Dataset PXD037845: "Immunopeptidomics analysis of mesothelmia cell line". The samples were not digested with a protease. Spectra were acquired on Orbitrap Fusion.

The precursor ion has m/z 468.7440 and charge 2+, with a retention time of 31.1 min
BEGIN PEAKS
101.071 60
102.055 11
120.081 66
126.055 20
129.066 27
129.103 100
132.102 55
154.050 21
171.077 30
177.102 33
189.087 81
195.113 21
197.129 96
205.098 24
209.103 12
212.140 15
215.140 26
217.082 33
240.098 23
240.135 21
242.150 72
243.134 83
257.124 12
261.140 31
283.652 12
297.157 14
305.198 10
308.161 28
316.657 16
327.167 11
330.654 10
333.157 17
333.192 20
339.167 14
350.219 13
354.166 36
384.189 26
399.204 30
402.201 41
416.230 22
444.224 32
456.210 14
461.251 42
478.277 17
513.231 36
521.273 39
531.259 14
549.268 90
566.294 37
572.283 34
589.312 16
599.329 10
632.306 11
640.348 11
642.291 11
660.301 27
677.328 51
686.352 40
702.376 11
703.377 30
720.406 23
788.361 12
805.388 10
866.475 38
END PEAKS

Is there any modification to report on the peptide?
No, none.

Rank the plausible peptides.
* SEKGFQQI: 98%

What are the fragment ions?
101.071 is immonium Q, 102.055 is immonium E, 120.081 is immonium F, 132.102 is y1, 189.087 is a2, 217.082 is b2, 242.150 is y2-H2O, 243.134 is y2-NH3, 327.167 is b3-H2O, 330.654 is b6-NH3 2+, 333.157 is GFQ internal, 333.192 is KGF internal, 339.167 is b6 2+, 384.189 is b4-H2O, 402.201 is b4, 461.251 is KGFQ internal, 521.273 is a5, 531.259 is b5-H2O, 549.268 is b5, 660.301 is b6-NH3, 677.328 is b6, 703.377 is y6-NH3, 720.406 is y6, 788.361 is b7-NH3, 805.388 is b7

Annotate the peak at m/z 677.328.
You are looking at b6 at m/z 677.328, which corresponds to the first 6 residues (SEKGFQ), charge 1+.